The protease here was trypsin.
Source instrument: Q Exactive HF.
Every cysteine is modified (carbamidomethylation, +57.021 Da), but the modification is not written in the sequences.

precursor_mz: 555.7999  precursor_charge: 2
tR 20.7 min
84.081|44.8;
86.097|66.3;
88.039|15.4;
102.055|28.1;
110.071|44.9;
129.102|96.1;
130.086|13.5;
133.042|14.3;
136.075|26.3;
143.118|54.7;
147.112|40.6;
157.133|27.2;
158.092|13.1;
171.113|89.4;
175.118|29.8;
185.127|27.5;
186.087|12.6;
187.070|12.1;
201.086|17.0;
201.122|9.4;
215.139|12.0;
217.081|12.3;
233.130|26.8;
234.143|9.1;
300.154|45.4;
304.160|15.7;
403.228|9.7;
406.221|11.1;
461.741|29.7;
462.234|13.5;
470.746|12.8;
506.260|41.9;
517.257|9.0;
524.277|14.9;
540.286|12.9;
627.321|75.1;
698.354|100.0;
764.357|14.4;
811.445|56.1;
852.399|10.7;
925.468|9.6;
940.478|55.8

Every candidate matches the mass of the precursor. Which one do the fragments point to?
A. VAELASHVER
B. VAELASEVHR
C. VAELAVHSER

Option A. Matching the b and y ions to the spectrum gives 13 for A, 11 for B and 11 for C.

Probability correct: 99%
Peak identities: y1 175.118 | y2 304.160 | y3 403.228 | y4 540.286 | y5 627.321 | y6 698.354 | y7 811.445 | y7(2+) 406.221 | y8 940.478 | y8(2+) 470.746 | y9(2+) 506.260 | b2 171.113 | b3 300.154 | y1-17 158.092 | y8-18(2+) 461.741 | y8-17(2+) 462.234 | a2 143.118 | internal LA-28 157.133 | internal LA 185.127 | internal AE 201.086 | imm. L/I 86.097 | imm. E 102.055 | imm. H 110.071